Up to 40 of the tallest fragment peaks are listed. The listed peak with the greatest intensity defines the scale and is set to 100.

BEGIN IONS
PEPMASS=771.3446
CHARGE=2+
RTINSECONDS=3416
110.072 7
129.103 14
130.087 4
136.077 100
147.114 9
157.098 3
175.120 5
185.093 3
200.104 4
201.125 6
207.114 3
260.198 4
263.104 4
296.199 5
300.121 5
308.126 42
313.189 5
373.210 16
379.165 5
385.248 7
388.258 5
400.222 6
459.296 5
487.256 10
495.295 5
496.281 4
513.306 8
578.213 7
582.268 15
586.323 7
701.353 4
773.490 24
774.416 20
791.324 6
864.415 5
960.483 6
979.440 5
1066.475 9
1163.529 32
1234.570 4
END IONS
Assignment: SGYAPSDYDVNPEK (confident)
Modifications: none | Mass error: +4.2 ppm | Share of listed intensity explained: 68% | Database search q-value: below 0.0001 | Protein: Glutathione synthetase (GSH2, Q5A359) | Precursor neutral mass: 1540.675 Da
Assignments:
129.103  y1-H2O
130.087  y1-NH3
136.077  immonium Y
147.114  y1
157.098  int(PS-CO)
185.093  int(PS)
300.121  int(PSD)
308.126  b3
373.210  y3
379.165  b4
487.256  y4
578.213  int(PSDYD)
582.268  y10^2
586.323  y5
701.353  y6
864.415  y7
979.440  y8
1066.475  y9
1163.529  y10
1234.570  y11

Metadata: Taxon: Candida albicans. The sample: material: isolated mitochondria; extract: FASP trypsin digest. Enzyme used for proteolysis: trypsin. For these measurements the instrument was LTQ Orbitrap Elite and fragmentation was done by HCD.